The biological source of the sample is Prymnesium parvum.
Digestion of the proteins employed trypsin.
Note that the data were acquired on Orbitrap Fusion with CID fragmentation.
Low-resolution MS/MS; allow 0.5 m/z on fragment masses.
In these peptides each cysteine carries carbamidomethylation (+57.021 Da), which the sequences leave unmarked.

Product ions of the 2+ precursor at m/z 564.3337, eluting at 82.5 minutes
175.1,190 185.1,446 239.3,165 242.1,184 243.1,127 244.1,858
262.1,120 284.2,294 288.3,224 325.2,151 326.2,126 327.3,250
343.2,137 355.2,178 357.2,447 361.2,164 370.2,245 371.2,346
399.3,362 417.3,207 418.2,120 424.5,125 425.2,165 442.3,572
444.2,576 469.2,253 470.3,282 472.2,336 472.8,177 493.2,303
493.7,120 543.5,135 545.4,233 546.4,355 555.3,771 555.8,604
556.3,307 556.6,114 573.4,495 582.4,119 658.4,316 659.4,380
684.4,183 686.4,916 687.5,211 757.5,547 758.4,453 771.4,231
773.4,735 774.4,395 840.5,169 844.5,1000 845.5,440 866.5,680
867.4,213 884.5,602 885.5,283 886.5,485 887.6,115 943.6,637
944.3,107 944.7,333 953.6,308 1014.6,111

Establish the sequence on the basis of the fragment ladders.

The 2+ precursor at m/z 564.3337 corresponds to a neutral mass of 1126.653 Da.

Start at 19.018 (water plus a proton) and follow the y series from the C-terminus:
y2 244.1: +225.1 = a gap, perhaps K/Q + P
y3 357.2: +113.1 = L/I
y4 444.2: +87.0 = S
y5 573.4: +129.2 = E
y6 686.4: +113.0 = L/I
y7 757.5: +71.1 = A
y8 844.5: +87.0 = S
y9 943.6: +99.1 = V
y10 1014.6: +71.0 = A
Whole peptide (MH+) minus the last y ion: 113.1 = L/I

The b series is read from the N-terminus and starts from a proton (1.007):
b2 185.1: +184.1 = a gap, perhaps A + L/I, or P + S
b3 284.2: +99.1 = V
b4 371.2: +87.0 = S
b5 442.3: +71.1 = A
b7 684.4: +242.1 = a gap, perhaps E + L/I, or K/Q + N
b8 771.4: +87.0 = S
b9 884.5: +113.1 = L/I
How far from the last b ion to MH+ minus water? 225.1 = a gap, perhaps K/Q + P

That gives LAVSALESL<225.1>; these steps do not settle the rest. I and L are not distinguished.

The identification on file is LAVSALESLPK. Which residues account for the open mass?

PK accounts for the 225.1 gap (calc. 225.148).
Whole peptide: calculated 1126.660 Da, measured 1126.653.

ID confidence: 99%
Interpreted peaks: b2 at 185.1, y2 at 244.1, b3 at 284.2, a4 at 343.2, y3 at 357.2, b4 at 371.2, b5 at 442.3, y4 at 444.2, y9++ at 472.2, y5 at 573.4, b7 at 684.4, y6 at 686.4, y6 13C at 687.5, y7 at 757.5, b8 at 771.4, y8 at 844.5, y8 13C at 845.5, b9-H2O at 866.5, b9-H2O 13C at 867.4, b9 at 884.5, b9 13C at 885.5, y9 at 943.6, y10 at 1014.6